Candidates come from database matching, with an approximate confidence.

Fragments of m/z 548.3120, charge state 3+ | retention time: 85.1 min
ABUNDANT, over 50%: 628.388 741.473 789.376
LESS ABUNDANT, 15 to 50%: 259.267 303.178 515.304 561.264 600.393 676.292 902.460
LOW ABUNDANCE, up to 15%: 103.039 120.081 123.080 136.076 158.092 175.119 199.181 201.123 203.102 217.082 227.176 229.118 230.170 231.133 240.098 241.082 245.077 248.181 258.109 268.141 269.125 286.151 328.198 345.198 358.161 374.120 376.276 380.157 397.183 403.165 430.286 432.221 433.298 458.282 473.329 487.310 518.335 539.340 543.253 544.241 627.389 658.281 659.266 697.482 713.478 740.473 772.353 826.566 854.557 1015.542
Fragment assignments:
175.119 → y1+
303.178 → y2+
432.221 → y3+
561.264 → y4+
676.292 → y5+
789.376 → y6+
902.460 → y7+
1015.542 → y8+
345.198 → b1+
458.282 → b2+
515.304 → b3+
628.388 → b4+
741.473 → b5+
854.557 → b6+
158.092 → y1-NH3+
286.151 → y2-NH3+
543.253 → y4-H2O+
544.241 → y4-NH3+
658.281 → y5-H2O+
659.266 → y5-NH3+
772.353 → y6-NH3+
430.286 → a2+
487.310 → a3+
600.393 → a4+
713.478 → a5+
826.566 → a6+
199.181 → internal LL-CO
201.123 → internal ID-CO
217.082 → internal DE-CO
227.176 → internal LL
229.118 → internal ID
240.098 → internal EQ-H2O
245.077 → internal DE
258.109 → internal EQ
358.161 → internal IDE
374.120 → internal DEE
230.170 → intact tag
Proposed peptide: [+229.1629]-DLGLLIIDEEQR (0.99)
Modified residues: a TMT 6/10/11-plex tag on the N-terminus; Chemical formula: C69[13C]4H124N17[15N]O24; Mass error: +0.1 ppm; Share of listed intensity explained: 87%; Backbone bonds with an ion: 11 of 11; Protein match: Transcription-repair-coupling factor (mfd, P37474); Residues: 745-756; Species: Bacillus subtilis; Order not shown by the fragments: none

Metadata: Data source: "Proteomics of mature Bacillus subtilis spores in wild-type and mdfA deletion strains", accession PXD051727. The biological material was derived from Bacillus subtilis PY79. Experimental condition: strain: PY79; material: mature spores; extract: high pH reversed-phase peptide fraction; fraction: 2. Peptides were generated by digestion with trypsin. Measured on Orbitrap Fusion.